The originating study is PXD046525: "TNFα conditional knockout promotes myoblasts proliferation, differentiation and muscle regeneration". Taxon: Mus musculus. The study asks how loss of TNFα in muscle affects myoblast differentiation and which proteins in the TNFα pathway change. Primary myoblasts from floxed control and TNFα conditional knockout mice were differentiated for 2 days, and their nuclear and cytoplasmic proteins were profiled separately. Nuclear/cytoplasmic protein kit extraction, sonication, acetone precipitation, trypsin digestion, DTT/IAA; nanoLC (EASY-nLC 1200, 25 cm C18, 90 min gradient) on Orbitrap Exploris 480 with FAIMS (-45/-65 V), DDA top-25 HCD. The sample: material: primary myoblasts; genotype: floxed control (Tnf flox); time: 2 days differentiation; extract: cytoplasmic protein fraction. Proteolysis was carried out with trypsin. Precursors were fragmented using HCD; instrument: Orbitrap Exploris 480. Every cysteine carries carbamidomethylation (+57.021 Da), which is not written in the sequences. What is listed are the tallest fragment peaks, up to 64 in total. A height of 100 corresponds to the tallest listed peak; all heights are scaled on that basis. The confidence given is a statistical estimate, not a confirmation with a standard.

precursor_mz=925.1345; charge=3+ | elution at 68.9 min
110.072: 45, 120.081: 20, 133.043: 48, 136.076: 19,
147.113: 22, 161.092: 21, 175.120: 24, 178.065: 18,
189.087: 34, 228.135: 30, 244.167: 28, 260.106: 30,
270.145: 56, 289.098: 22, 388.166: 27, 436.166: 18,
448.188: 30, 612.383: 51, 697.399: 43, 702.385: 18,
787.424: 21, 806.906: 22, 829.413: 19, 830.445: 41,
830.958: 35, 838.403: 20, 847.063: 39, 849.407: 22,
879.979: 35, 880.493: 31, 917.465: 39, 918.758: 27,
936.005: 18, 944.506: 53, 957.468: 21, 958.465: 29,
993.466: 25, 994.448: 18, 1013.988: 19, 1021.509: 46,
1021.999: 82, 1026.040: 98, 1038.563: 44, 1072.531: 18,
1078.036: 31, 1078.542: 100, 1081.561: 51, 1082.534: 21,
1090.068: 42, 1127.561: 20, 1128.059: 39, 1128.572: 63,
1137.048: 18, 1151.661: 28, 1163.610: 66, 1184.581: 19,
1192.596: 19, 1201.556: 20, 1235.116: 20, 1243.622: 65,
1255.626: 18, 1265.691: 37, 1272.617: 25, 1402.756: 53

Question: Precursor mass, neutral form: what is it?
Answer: Evaluating 3 × (m/z − 1.00728) gives 2772.382 Da.

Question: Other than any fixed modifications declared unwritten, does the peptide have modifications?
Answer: No, there is none to report.

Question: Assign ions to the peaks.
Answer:
ion	m/z
y1	175.120
y5	612.383
y9	1038.563
y10	1151.661
y11	1265.691
y12	1402.756
y15++	830.445
y16++	879.979
y17++	944.506
y18++	1026.040
y19++	1090.068
y20++	1163.610
y21++	1243.622
y21+++	829.413
b2	189.087
b4	448.188
y17-NH3++	936.005
y19-NH3++	1081.561
y21-NH3++	1235.116
b3-H2O	270.145
a2	161.092
int. NL	228.135
int. VC	260.106
int. CFQ	436.166
Imm-H	110.072
Imm-F	120.081
Imm-C(cam)	133.043
Imm-Y	136.076

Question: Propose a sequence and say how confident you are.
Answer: TSVCFQYEVSAVHNLNPSQPNLIR (confidence 99%)